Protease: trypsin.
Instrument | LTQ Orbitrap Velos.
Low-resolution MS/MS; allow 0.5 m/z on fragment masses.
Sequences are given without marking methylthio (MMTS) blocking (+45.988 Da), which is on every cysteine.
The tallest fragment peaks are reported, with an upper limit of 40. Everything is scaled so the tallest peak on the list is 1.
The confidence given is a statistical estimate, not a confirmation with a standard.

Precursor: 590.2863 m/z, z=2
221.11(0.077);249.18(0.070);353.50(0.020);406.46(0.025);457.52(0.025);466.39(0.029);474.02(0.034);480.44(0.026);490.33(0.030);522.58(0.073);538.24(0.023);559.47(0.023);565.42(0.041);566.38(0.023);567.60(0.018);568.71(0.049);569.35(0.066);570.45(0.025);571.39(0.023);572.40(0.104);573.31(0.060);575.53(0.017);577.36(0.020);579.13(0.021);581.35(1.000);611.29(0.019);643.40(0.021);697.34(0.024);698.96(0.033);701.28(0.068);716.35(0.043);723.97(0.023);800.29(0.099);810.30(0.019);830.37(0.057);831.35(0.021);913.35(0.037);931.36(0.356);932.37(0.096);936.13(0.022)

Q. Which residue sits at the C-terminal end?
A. Lysine, symbol K.

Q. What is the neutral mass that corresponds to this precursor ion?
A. The m/z less the proton mass (1.00728), all multiplied by 2, is 1178.558 Da.

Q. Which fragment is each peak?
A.
569.35: y5+
716.35: y6+ +F
830.37: y7+ +N
931.36: y8+ +T
466.39: y8++
249.18: b2+ +TF
611.29: b5+ +TNF
221.11: a2+
581.35: p-H2O++
570.45: y5+ isotope
831.35: y7+ isotope
932.37: y8+ isotope

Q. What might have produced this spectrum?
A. TFTNFYTSAK
P(correct): 0.99

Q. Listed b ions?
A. b2 and b5.

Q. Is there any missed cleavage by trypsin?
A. None present.

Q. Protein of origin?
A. Epimerase family protein SDR39U1 (BEMITA_LOCUS8047, A0A9P0AD24), residues 308 to 317.

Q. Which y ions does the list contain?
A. y5, y6, y7 and y8.